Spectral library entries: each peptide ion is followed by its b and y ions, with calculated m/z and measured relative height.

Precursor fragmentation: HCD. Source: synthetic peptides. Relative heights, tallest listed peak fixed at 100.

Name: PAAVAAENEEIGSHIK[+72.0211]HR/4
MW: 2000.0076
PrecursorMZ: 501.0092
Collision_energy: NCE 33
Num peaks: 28
169.097 23 b2
175.119 48 y1
240.134 58 b3
302.835 1 y7+++
312.178 28 y2
313.193 7 y4++
339.203 49 b4
381.722 35 y5++
410.240 66 b5
425.238 21 y6++
453.749 100 y7++
481.277 43 b6
510.291 89 y8++
512.294 58 y3
574.812 31 y9++
610.320 17 b7
625.378 45 y4
639.333 21 y10++
696.355 19 y11++
724.362 7 b8
760.876 2 y12++
762.437 23 y5
849.469 12 y6
853.405 4 b9
906.490 49 y7
982.448 2 b10
1019.574 11 y8
1148.617 4 y9

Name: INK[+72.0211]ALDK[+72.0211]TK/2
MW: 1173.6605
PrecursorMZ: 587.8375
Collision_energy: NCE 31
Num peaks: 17
147.113 15 y1
228.134 31 b2
248.160 18 y2
428.250 40 b3
448.277 25 y3
474.274 19 y7++
499.287 10 b4
531.295 23 y8++
563.304 46 y4
612.372 2 b5
676.388 71 y5
727.398 1 b6
747.425 100 y6
927.515 1 b7
947.541 60 y7
1028.562 1 b8
1061.584 25 y8

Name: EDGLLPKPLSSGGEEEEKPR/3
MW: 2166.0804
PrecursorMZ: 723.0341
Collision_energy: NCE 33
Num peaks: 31
175.119 18 y1
245.077 7 b2
272.172 22 y2
302.098 40 b3
394.201 8 y6++
400.267 17 y3
415.182 21 b4
458.722 3 y7++
487.233 6 y8++
515.744 8 y9++
528.266 4 b5
529.309 20 y4
559.260 9 y10++
602.776 11 y11++
658.352 26 y5
707.844 100 y13++
771.892 20 y14++
787.394 24 y6
820.418 75 y15++
876.960 23 y16++
916.437 6 y7
962.013 9 y18++
973.458 14 y8
1019.526 4 y19++
1030.480 26 y9
1117.512 19 y10
1204.544 33 y11
1251.658 3 b13
1317.628 6 y12
1414.681 59 y13
1639.829 3 y15

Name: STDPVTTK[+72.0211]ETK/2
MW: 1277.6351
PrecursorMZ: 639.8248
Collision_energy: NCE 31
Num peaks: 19
147.113 52 y1
189.087 35 b2
248.160 12 y2
304.114 15 b3
377.203 10 y3
401.167 13 b4
488.271 80 y8++
500.235 3 b5
545.785 9 y9++
577.319 10 y4
601.283 7 b6
678.367 23 y5
702.330 2 b7
779.415 87 y6
878.483 25 y7
902.447 1 b8
975.536 100 y8
1031.489 1 b9
1090.563 33 y9

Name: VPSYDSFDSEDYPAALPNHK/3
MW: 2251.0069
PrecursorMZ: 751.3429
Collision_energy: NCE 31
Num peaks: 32
147.113 28 y1
197.128 12 b2
284.172 34 y2
375.716 2 y7++
398.215 4 y3
424.243 100 y8++
447.224 6 b4
495.267 64 y4
505.775 13 y9++
562.251 12 b5
563.288 7 y10++
608.352 32 y5
627.809 6 y11++
649.283 6 b6
679.389 37 y6
728.839 6 y13++
750.426 92 y7
796.351 3 b7
802.373 7 y14++
845.889 4 y15++
847.478 83 y8
903.402 2 y16++
911.378 16 b8
998.410 3 b9
1010.542 5 y9
1076.977 4 y19++
1125.569 8 y10
1127.453 7 b10
1242.480 50 b11
1254.611 6 y11
1341.643 2 y12
1405.543 2 b12

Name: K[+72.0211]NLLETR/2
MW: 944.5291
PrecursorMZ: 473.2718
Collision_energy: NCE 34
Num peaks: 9
175.119 40 y1
276.167 77 y2
315.166 57 b2
405.209 38 y3
428.250 27 b3
518.293 73 y4
541.334 2 b4
631.377 100 y5
745.420 93 y6

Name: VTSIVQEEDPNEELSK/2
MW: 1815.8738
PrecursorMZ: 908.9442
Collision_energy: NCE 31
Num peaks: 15
147.113 84 y1
201.123 99 b2
234.145 30 y2
288.155 100 b3
347.229 70 y3
401.239 41 b4
500.308 4 b5
816.410 48 y7
931.437 9 y8
1060.479 29 y9
1098.531 40 b10
1189.522 75 y10
1317.580 42 y11
1416.649 18 y12
1616.765 12 y14